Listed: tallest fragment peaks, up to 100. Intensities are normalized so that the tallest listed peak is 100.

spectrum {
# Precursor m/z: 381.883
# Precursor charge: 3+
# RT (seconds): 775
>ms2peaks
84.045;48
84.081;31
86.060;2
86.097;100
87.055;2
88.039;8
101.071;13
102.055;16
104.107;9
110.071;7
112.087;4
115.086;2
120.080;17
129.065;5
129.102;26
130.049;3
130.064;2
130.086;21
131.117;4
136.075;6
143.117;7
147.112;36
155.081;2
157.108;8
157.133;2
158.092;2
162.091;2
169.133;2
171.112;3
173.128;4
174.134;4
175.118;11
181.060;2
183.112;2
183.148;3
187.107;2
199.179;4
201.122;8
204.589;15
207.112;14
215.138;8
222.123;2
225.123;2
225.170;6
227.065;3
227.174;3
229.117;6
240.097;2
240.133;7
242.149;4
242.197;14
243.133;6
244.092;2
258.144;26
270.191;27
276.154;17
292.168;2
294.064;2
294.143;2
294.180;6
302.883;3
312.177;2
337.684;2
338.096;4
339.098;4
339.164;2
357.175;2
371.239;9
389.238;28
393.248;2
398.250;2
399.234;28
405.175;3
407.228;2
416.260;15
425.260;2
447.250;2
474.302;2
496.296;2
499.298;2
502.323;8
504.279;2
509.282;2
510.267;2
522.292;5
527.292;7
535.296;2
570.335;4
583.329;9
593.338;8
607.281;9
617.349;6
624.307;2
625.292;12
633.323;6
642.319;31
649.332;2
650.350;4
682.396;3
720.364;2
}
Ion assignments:
147.112  y1
276.154  y2
389.238  y3
502.323  y4
617.349  y5
270.191  b2
399.234  b3
527.292  b4
642.319  b5
129.102  y1-18
130.086  y1-17
258.144  y2-18
509.282  b4-18
510.267  b4-17
624.307  b5-18
625.292  b5-17
242.197  a2
371.239  a3
499.298  a4
199.179  int. LL-28
201.122  int. DL-28
215.138  int. IE-28
225.123  int. IE-18
227.174  int. LL
229.117  int. DL
243.133  int. IE
244.092  int. QD
357.175  int. QDL
84.045  imm. E-18
84.081  imm. K-17
86.097  imm. L/I
88.039  imm. D
101.071  imm. Q
102.055  imm. E
112.087  imm. R-17
Call: RIEQDLLEK (confidence 99%)
Mods: none | Molecular formula: C49H86N14O17 | Backbone bonds with an ion: 7 of 8 | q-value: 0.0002 | Protein: Nexilin (Nexn, Q7TPW1) | Protein's organism: Mus musculus | Measured neutral mass: 1142.627 Da

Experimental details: The origin of the sample is Mus musculus. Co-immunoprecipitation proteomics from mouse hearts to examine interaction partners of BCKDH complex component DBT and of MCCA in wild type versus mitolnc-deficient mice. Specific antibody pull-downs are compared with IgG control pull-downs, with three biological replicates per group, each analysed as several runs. Sample details: genotype: wild type; treatment: anti-MCCA antibody pull-down. The protease used was trypsin. Instrument: Q Exactive, HCD.